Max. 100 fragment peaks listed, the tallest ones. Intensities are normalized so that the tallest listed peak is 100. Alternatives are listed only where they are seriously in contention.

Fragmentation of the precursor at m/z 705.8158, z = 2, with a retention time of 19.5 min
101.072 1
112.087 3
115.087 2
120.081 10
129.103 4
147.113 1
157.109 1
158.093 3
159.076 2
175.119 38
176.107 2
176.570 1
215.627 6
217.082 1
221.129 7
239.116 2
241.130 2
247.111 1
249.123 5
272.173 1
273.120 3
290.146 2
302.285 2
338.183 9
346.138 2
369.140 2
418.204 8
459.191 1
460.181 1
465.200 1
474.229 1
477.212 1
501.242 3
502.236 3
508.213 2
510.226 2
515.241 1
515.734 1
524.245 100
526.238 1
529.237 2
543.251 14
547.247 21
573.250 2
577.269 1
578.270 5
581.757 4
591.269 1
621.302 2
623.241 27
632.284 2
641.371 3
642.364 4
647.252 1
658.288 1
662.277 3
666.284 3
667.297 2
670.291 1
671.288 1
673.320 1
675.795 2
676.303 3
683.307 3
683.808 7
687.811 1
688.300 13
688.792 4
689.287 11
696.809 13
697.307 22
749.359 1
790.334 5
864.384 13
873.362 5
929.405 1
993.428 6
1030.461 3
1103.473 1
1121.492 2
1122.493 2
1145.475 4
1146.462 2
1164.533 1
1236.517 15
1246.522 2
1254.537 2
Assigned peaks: y8^2 (524.245) | y1 (175.119) | precursor-17^2 (697.307) | y4 (547.247) | b10 (1236.517) | b7 (864.384) | precursor-18^2 (696.809) | imm F (120.081) | y3 (418.204) | a2 (221.129) | b8 (993.428) | y6 (790.334) | b2 (249.123) | y9-17 (1145.475) | y9^2 (581.757) | y2-17 (273.120) | imm R-17 (112.087) | y5 (662.277) | y8-17 (1030.461) | y1-17 (158.093) | internal DTRQ (501.242) | b5 (621.302) | y10^2 (632.284) | b9 isotope (1122.493) | b9 (1121.492) | y2 (290.146) | b3-18 (346.138) | y9-17^2 (573.250) | y10-17 (1246.522) | y4-18 (529.237) | y8-17^2 (515.734) | y7-17 (929.405) | b9-18 (1103.473) | y8-18^2 (515.241) | internal TD (217.082) | internal TDTR (474.229) | b4 (465.200) | b6 (749.359) | y1-18 (157.109) | imm Q (101.072)
Likeliest peptide: FTDTRQDEQDR 0.99
Modified residues: none
Calculated monoisotopic mass: 1409.6171 Da
Mass error: -0.1 ppm
Bonds covered: 10 of 10
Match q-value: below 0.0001
Protein match: EF2, translation elongation factor 2 (EF2, D7FZQ6)
Location: 56-66
Protein's organism: Ectocarpus siliculosus
Observed mass: 1409.617 Da

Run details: Biological source: Ectocarpus siliculosus. Conditions of this sample: strain: Ec32; material: histones from isolated nuclei; extract: acid-extracted histones, SDS-PAGE gel band, protease digest. Proteins were cut into peptides with trypsin. Fragment spectra were generated by HCD and measured on Q Exactive HF-X.